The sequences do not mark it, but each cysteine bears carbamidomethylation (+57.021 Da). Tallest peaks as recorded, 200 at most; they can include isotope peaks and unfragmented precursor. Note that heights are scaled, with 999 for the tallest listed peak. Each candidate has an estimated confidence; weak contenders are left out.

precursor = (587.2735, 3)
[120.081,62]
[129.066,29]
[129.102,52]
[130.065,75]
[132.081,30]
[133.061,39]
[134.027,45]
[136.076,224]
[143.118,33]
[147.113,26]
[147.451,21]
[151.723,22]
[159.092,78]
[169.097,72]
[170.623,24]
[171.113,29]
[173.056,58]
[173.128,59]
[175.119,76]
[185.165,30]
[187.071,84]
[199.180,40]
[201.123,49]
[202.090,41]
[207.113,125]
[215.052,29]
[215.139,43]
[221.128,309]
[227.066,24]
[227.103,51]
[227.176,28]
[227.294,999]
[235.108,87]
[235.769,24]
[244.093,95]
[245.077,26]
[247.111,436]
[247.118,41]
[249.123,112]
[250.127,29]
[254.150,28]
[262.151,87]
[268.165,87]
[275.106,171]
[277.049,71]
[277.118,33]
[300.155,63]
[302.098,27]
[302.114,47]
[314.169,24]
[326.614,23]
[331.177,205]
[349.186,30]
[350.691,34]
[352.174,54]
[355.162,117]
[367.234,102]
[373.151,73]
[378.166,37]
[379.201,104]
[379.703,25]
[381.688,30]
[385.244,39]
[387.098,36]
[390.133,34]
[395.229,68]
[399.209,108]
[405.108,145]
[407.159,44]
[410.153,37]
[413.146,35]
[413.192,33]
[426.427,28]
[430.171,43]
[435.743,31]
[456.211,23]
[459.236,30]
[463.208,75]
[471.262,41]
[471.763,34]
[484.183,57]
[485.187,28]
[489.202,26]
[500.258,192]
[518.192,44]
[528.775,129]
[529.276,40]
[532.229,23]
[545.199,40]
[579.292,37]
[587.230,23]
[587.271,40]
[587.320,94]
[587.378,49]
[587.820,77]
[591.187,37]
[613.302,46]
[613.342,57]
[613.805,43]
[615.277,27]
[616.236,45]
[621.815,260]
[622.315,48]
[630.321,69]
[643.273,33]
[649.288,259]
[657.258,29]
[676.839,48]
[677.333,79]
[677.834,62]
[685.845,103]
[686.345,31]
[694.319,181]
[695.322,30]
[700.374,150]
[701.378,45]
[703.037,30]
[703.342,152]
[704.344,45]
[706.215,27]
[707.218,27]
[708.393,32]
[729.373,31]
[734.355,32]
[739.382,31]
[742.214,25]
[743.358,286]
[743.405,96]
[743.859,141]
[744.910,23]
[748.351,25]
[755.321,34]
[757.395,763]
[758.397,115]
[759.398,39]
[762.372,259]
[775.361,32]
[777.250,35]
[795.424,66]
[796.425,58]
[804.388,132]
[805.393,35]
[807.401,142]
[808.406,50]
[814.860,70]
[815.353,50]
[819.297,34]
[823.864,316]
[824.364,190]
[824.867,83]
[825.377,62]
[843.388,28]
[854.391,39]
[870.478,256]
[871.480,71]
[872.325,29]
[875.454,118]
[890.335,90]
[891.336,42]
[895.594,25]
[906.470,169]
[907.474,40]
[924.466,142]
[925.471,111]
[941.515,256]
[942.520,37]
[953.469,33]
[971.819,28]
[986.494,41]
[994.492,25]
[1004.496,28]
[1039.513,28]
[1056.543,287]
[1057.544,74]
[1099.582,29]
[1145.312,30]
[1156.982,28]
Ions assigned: -
Proposed sequence: unknown

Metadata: Sampled organism(s): Homo sapiens. The digestion used trypsin. The mass spectrometer used was Orbitrap Exploris 480, with HCD as the fragmentation method.